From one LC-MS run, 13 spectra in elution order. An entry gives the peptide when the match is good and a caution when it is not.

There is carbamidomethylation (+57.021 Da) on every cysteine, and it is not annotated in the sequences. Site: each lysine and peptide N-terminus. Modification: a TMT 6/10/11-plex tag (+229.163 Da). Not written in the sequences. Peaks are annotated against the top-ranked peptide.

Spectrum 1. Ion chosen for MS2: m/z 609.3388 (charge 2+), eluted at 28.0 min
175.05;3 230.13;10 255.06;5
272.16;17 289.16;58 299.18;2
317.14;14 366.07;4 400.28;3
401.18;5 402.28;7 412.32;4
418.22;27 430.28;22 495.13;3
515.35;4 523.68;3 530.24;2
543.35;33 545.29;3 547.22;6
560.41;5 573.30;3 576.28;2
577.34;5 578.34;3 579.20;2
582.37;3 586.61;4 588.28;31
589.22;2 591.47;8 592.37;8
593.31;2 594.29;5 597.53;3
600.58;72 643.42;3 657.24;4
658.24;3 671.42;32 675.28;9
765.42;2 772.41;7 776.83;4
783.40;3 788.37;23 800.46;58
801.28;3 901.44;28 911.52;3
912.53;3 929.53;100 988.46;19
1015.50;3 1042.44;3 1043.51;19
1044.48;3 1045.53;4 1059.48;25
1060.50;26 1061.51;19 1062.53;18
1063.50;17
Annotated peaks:
y1 +R 175.05
y3 +EN 418.22
y4 +E 547.22
y5 +Q 675.28
y6 +L 788.37
y7 +I 901.44
b1 +S 317.14
b2 +I 430.28
b3 +L 543.35
b4 +Q 671.42
b5 +E 800.46
b6 +E 929.53
b7 +N 1043.51
y2-NH3 272.16
y3-H2O 400.28
y3-NH3 401.18
y4-NH3 530.24
y5-H2O 657.24
b2-H2O 412.32
b5-NH3 783.40
b6-H2O 911.52
a2 402.28
a3 515.35
a4 643.42
a5 772.41
a7 1015.50
y2 or a1 289.16
precursor-H2O++ 600.58
b5 13C 801.28
b7 13C 1044.48
Likeliest peptide: SILQEENR
Probability: 0.99
Elemental formula: C48[13C]4H89N14[15N]O18 | Monoisotopic mass: 1216.6615 Da | Mass error: +1.3 ppm | Intensity explained: 69% | Observed mass: 1216.663 Da | Order not fixed by the main ion series: none

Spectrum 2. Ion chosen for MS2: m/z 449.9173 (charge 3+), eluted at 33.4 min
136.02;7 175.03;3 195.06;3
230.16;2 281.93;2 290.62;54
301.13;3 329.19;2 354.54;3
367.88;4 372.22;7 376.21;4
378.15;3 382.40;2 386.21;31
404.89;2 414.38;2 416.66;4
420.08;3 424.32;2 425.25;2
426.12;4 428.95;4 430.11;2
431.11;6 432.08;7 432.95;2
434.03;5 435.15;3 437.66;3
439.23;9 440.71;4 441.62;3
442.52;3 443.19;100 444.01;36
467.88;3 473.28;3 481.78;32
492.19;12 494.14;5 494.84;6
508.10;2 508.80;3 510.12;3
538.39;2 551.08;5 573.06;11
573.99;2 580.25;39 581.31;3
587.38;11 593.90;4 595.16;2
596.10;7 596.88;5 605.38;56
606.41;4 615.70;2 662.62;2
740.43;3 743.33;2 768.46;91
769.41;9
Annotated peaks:
y1 +R 175.03
y3 +PN 386.21
y4 +G 443.19
y5 +H 580.25
y5++ 290.62
y6 +Y 743.33
y6++ 372.22
b1 +V 329.19
b2 +Y 492.19
b3 +L 605.38
b4 +Y 768.46
b6++ +HG 481.78
b3-H2O or b8++ 587.38
imm(Y) 136.02
y4 13C 444.01
y5 13C 581.31
b3 13C 606.41
b4 13C 769.41
Likeliest peptide: VYLYHGPNR
Probability: 0.99
Elemental formula: C60[13C]4H95N16[15N]O15 | Monoisotopic mass: 1346.7298 Da | Mass error: +0.2 ppm | Intensity explained: 76% | Observed mass: 1346.730 Da | Order not fixed by the main ion series: P7-N8

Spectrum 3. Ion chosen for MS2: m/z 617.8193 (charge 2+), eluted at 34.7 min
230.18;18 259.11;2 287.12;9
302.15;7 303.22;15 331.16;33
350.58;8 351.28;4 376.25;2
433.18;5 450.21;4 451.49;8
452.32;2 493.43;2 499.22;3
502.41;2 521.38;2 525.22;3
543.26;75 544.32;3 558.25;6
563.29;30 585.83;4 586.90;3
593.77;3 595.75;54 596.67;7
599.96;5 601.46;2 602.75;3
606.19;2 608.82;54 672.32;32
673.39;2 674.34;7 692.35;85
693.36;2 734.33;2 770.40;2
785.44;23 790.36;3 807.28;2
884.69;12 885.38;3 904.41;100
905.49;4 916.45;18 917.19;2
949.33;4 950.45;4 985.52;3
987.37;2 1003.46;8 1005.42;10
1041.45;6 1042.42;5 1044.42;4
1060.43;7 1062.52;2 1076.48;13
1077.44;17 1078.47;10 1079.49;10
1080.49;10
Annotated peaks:
y4 450.21
y5 +I 563.29
y6 +E 692.35
y7 +D 807.28
y8 +P 904.41
b1 +T 331.16
b3 +PD 543.26
b4 +E 672.32
b5 +I 785.44
b6 +M 916.45
b7 +S 1003.46
b8 +G 1060.43
y3-NH3 302.15
y4-NH3 433.18
y6-H2O 674.34
y7-NH3 790.36
b3-H2O 525.22
b7-H2O 985.52
a1 303.22
precursor-H2O++ 608.82
b3 13C 544.32
b4 13C 673.39
y6 13C 693.36
y8 13C 905.49
Likeliest peptide: TPDEIMSGR
Probability: 0.99
Elemental formula: C48[13C]4H88N13[15N]O18S | Monoisotopic mass: 1233.6226 Da | Mass error: +1.1 ppm | Intensity explained: 66% | Observed mass: 1233.624 Da | Order not fixed by the main ion series: none

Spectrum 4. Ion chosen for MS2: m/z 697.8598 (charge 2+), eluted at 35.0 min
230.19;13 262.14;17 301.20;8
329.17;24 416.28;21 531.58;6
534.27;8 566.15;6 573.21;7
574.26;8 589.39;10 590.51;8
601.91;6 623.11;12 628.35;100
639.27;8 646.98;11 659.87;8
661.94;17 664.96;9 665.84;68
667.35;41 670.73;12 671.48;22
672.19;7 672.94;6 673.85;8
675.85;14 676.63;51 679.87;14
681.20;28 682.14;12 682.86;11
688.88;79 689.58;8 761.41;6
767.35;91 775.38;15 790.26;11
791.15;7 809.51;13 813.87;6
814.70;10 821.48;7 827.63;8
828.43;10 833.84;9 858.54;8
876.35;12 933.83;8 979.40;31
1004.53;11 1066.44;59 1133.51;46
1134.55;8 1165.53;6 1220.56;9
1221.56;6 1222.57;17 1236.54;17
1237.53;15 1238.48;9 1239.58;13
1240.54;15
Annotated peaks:
y2 +SR 262.14
y6 767.35
y8 +PD 979.40
y9 +S 1066.44
b1 +V 329.17
b2 +S 416.28
b4 +PD 628.35
b5 +F 775.38
b6 +T 876.35
b7 +Q 1004.53
b8 +E 1133.51
b9 +S 1220.56
b6-H2O 858.54
a1 301.20
precursor-H2O++ 688.88
b8 13C 1134.55
b9 13C 1221.56
Likeliest peptide: VSPDFTQESR
Probability: 0.99
Elemental formula: C57[13C]4H96N15[15N]O21 | Monoisotopic mass: 1393.7040 Da | Mass error: +0.7 ppm | Intensity explained: 47% | Observed mass: 1393.705 Da | Order not fixed by the main ion series: P3-D4

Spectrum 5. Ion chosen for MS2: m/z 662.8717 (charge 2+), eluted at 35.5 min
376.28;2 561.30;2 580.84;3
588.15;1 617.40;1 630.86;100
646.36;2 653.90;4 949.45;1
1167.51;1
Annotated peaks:
y1 +K 376.28
y3 +QI 617.40
b3 +AME 561.30
b6 +M(+15.99)QI 949.45
precursor-H2O++ 653.90
Likeliest peptide: AMEM(+15.99)QIK
Probability: 0.75
Lower-ranked matches: EMAM(+15.99)LQK [0.10]
The fragments do not clearly separate these candidates.
Observed mass: 1323.729 Da

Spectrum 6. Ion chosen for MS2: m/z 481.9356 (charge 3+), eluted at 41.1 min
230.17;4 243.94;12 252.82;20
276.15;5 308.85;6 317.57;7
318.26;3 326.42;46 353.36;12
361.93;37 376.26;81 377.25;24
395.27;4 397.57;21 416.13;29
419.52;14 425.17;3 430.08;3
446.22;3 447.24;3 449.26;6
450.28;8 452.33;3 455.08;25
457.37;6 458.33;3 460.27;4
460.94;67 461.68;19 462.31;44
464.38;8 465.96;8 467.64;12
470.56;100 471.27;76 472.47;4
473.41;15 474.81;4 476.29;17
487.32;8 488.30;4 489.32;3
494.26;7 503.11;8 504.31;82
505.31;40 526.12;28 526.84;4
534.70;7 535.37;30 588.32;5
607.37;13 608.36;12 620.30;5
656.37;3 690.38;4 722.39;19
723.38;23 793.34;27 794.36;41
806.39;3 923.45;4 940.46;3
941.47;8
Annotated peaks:
y1 +K 376.26
y2 +Q 504.31
y2++ 252.82
y3++ +M(+15.99) 326.42
y5++ +DA 419.52
b2 +YT 494.26
b3 +I 607.37
b5 +DA 793.34
b5++ 397.57
b6 +M(+15.99) 940.46
b6++ 470.56
y2-NH3 487.32
b6-H2O++ 461.68
y4++ or b4++ 361.93
y7++ or b7-H2O++ 526.12
y4 or b4 722.39
y1 13C 377.25
y2-NH3 13C 488.30
Likeliest peptide: YTIDAM(+15.99)QK
Probability: 0.98
Elemental formula: C58[13C]8H108N12[15N]2O19S | Monoisotopic mass: 1442.7845 Da | Mass error: +0.3 ppm | Intensity explained: 48% | Observed mass: 1442.785 Da | Order not fixed by the main ion series: Y1-T2, D4-A5

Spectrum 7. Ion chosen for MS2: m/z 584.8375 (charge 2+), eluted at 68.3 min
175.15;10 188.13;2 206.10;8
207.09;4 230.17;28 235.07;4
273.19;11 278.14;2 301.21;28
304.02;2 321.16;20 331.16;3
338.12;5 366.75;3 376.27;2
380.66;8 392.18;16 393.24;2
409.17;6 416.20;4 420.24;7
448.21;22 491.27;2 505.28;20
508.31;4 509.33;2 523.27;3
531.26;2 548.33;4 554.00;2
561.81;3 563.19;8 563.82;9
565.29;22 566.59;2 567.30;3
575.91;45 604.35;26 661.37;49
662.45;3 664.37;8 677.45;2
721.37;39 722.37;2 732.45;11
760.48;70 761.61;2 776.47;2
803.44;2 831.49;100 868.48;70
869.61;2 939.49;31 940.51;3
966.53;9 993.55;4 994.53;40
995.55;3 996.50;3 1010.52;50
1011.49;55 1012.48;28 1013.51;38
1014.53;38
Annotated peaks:
y1 +R 175.15
y2 +Y 338.12
y3 +A 409.17
y4 +V 508.31
y5 +G 565.29
y6 +V 664.37
y7 +G 721.37
y8 +F 868.48
b1 +A 301.21
b2 +F 448.21
b3 +G 505.28
b4 +V 604.35
b5 +G 661.37
b6 +V 760.48
b7 +A 831.49
b8 +Y 994.53
y2-NH3 321.16
y3-NH3 392.18
y5-NH3 548.33
a1 273.19
a2 420.24
a6 732.45
a7 803.44
a8 966.53
precursor-H2O++ 575.91
y3-NH3 13C 393.24
b5 13C 662.45
y7 13C 722.37
b6 13C 761.61
y8 13C 869.61
b8 13C 995.55
Likeliest peptide: AFGVGVAYR
Probability: 0.99
Elemental formula: C52[13C]4H86N13[15N]O13 | Monoisotopic mass: 1167.6603 Da | Mass error: +0.1 ppm | Intensity explained: 65% | Observed mass: 1167.660 Da | Order not fixed by the main ion series: none

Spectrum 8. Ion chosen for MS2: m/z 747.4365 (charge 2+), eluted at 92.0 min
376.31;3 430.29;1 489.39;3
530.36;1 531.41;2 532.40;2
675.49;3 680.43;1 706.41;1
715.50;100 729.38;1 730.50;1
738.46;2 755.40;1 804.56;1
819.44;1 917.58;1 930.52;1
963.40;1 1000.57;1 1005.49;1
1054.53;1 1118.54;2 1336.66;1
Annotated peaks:
y1 +K 376.31
y2 +I 489.39
y4 +SV 675.49
b2 +AE 430.29
b5 +M(+15.99)LE 819.44
precursor-H2O++ 738.46
Likeliest peptide: AEM(+15.99)LESVIK
Probability: 0.90
Elemental formula: C60[13C]8H118N12[15N]2O20S | Monoisotopic mass: 1492.8577 Da | Mass error: +0.5 ppm | Intensity explained: 10% | Observed mass: 1492.858 Da | Order not fixed by the main ion series: A1-E2, M3-E5, S6-V7

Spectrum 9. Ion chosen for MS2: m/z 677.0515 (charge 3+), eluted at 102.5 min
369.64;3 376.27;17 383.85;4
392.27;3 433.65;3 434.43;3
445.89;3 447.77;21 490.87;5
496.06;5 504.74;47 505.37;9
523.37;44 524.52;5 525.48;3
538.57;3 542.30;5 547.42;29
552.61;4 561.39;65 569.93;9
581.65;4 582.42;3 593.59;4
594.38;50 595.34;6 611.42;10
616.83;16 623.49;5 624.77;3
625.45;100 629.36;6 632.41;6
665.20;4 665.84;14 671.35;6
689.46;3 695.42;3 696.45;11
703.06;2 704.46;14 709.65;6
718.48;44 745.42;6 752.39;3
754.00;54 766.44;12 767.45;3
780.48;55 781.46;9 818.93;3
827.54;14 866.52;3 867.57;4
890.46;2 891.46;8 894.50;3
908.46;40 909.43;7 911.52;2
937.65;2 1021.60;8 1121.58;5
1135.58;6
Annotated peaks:
y1 +K 376.27
y2 +F 523.37
y3 +A 594.38
y4 +W 780.48
y5 +Q 908.46
y6 +I 1021.60
y7 +N 1135.58
y8++ +Q 632.41
b3 +QLA 542.30
b4 +S 629.36
b5 +H 766.44
b6 +Q 894.50
b6++ 447.77
b7++ +N 504.74
b8 +I 1121.58
b8++ 561.39
b9++ +Q 625.45
b10++ +W 718.48
b11++ +A 754.00
y5-H2O 890.46
y5-NH3 891.46
b4-H2O 611.42
b9-NH3++ or b9-H2O++ 616.83
b12++ or y12-H2O++ 827.54
y2 13C 524.52
y3 13C 595.34
b5 13C 767.45
y4 13C 781.46
y5 13C 909.43
Likeliest peptide: QLASHQNIQWAFK
Probability: 0.99
Elemental formula: C88[13C]8H147N23[15N]2O23 | Monoisotopic mass: 2028.1311 Da | Mass error: +0.8 ppm | Intensity explained: 78% | Observed mass: 2028.133 Da | Order not fixed by the main ion series: Q1-A3

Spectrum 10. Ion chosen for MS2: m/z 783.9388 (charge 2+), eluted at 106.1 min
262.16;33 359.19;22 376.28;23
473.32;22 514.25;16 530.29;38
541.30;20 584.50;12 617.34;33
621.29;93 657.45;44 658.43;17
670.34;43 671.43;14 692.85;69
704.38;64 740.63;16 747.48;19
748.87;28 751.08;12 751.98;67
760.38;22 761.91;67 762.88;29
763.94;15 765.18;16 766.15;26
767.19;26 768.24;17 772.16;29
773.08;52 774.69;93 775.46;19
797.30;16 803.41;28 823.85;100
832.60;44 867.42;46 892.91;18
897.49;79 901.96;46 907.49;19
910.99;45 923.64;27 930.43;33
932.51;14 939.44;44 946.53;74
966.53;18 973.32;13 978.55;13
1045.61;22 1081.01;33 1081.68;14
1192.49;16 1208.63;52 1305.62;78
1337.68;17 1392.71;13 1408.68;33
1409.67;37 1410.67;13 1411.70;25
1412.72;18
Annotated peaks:
y8 907.49
y11 +TSL 1208.63
b1 +E 359.19
b7 932.51
b8 +I 1045.61
b9 +F 1192.49
b11 +TV 1392.71
a6 803.41
Likeliest peptide: ETSLNGTIFTVR
Probability: 0.90
Elemental formula: C66[13C]4H116N17[15N]O22 | Monoisotopic mass: 1565.8616 Da | Mass error: +0.9 ppm | Intensity explained: 9% | Observed mass: 1565.863 Da | Order not fixed by the main ion series: T2-L4, N5-T7, T10-V11

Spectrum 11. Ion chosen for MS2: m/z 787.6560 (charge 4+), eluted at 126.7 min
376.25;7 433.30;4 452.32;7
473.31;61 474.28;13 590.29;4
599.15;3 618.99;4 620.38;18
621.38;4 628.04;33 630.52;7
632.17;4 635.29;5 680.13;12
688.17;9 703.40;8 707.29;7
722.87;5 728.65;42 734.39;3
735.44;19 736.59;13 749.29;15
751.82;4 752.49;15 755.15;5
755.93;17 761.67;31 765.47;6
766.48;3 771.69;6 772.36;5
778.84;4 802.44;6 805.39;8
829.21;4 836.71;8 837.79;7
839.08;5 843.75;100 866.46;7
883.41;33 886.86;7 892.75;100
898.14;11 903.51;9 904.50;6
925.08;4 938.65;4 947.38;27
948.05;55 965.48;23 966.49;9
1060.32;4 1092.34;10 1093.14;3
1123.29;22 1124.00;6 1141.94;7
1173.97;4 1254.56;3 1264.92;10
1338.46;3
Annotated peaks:
y1 +K 376.25
y2 +P 473.31
y3 +F 620.38
y4 +D 735.44
y5 +M 866.46
y9 1254.56
y9++ 628.04
y18++ 1123.29
y18+++ 749.29
b4 590.29
b5 +I 703.40
b6 +V 802.44
b7 +T 903.51
b13++ 765.47
b15++ +QH 898.14
b16++ +V 947.38
b19++ +PAG 1060.32
b20+++ +Y 761.67
b21+++ +M 805.39
b22++ +D 1264.92
b22+++ 843.75
b23+++ +F 892.75
y2 13C 474.28
y3 13C 621.38
b7 13C 904.50
Likeliest peptide: DSTGIVTPSGTFHQHVPAGYMDFPK
Probability: 0.99
Elemental formula: C137[13C]8H217N33[15N]2O41S | Monoisotopic mass: 3146.5901 Da | Mass error: +1.5 ppm | Intensity explained: 59% | Observed mass: 3146.595 Da | Order not fixed by the main ion series: D1-G4, P8-H13, Q14-H15, P17-G19

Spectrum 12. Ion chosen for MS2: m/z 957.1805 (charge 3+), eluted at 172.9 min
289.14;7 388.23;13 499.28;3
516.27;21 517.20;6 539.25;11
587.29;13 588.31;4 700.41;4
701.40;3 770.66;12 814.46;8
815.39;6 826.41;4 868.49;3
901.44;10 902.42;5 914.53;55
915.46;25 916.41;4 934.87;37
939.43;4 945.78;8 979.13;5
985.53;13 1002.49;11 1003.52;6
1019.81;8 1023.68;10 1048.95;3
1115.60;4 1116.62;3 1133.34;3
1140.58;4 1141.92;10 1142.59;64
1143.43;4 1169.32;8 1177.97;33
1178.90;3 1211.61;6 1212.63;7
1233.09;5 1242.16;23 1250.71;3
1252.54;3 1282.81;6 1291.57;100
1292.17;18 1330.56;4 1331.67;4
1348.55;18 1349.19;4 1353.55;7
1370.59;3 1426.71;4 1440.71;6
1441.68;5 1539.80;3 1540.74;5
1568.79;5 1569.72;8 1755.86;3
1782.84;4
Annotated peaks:
y2 +NR 289.14
y3 +V 388.23
y4 +Q 516.27
y5 +A 587.29
y6 +L 700.41
y7 +N 814.46
y8 +S 901.44
y9 +T 1002.49
y10 +L 1115.60
y12 +SQ 1330.56
b6 914.53
b8 +PE 1140.58
b9 +A 1211.61
b11 +SQ 1426.71
b12 +L 1539.80
b12++ 770.66
b15++ +SQL 934.87
b19++ 1142.59
b20++ +A 1177.97
b22++ +QV 1291.57
b23++ +N 1348.55
y4-NH3 499.28
b17-H2O++ or y19-NH3++ 1019.81
y4 13C 517.20
y5 13C 588.31
y8 13C 902.42
b6 13C 915.46
y9 13C 1003.52
y10 13C 1116.62
Likeliest peptide: ISQEQVPEASQLSQLTSNLAQVNR
Probability: 0.99
Elemental formula: C118[13C]4H206N35[15N]O43 | Monoisotopic mass: 2868.5144 Da | Mass error: +1.8 ppm | Intensity explained: 69% | Observed mass: 2868.520 Da | Order not fixed by the main ion series: I1-V6, P7-E8, S10-Q11, S13-Q14

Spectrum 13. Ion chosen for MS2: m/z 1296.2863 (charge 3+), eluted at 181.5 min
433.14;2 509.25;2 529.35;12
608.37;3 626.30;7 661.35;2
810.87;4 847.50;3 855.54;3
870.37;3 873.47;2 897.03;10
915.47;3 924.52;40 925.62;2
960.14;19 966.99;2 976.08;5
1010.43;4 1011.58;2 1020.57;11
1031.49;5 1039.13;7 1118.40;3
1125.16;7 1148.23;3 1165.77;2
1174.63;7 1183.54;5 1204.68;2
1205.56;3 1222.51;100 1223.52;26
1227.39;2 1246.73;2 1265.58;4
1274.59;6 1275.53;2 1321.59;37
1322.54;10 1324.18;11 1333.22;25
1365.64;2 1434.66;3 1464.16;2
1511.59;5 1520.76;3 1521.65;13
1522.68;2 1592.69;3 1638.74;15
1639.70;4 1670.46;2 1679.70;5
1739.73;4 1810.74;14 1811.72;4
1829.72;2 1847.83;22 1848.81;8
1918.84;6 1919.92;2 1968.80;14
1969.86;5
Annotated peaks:
y4 433.14
y8 1010.43
y10 +PD 1222.51
y11 +V 1321.59
y12 +L 1434.66
y13 +S 1521.65
y14 +A 1592.69
y17 +PGT 1847.83
y17++ 924.52
y18 +A 1918.84
y18++ 960.14
y20++ +SA 1039.13
y22++ +TA 1125.16
y33++ 1679.70
b3 +VTV 529.35
b4 +P 626.30
b6 +SC 873.47
b8 +SA 1031.49
b9 +S 1118.40
b10 +S 1205.56
b11 +C 1365.64
b14 +SSV 1638.74
b15 +T 1739.73
b16 +A 1810.74
b18 +SA 1968.80
b19++ +A 1020.57
b23++ 1183.54
b26++ +SLV 1333.22
b29++ +PDY 1520.76
y17-H2O 1829.72
b4-H2O 608.37
b16-H2O++ 897.03
b25-H2O++ 1274.59
b26-H2O++ 1324.18
y10 13C 1223.52
y11 13C 1322.54
y13 13C 1522.68
b14 13C 1639.70
b16 13C 1811.72
y17 13C 1848.81
y18 13C 1919.92
b18 13C 1969.86
Likeliest peptide: VTVPSCSASSCSSVTASAAPGTASLVPDYWIDGSNR
Probability: 0.99
Elemental formula: C161[13C]4H261N44[15N]O59S2 | Monoisotopic mass: 3885.8352 Da | Mass error: +0.5 ppm | Intensity explained: 88% | Observed mass: 3885.837 Da | Order not fixed by the main ion series: V1-V3, S5-C6, S7-A8, S12-V14, S17-A18, P20-T22, P27-D28, W30-D32, G33-R36

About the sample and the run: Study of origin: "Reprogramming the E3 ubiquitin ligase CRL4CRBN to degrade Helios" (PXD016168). Sample origin: Homo sapiens. Sample conditions: run type: fraction series; strain: Jurkat; material: cells; health: T-cell acute lymphoblastic leukemia cell line; time: 4 hours; tmt channels: vehicle (DMSO) x3, ALV1 1 µM, ALV2 1 µM; fraction: 5. Cleavage enzyme: trypsin. Data were collected with CID fragmentation on Orbitrap Fusion Lumos. Expect fragment mass errors of up to 0.5 m/z.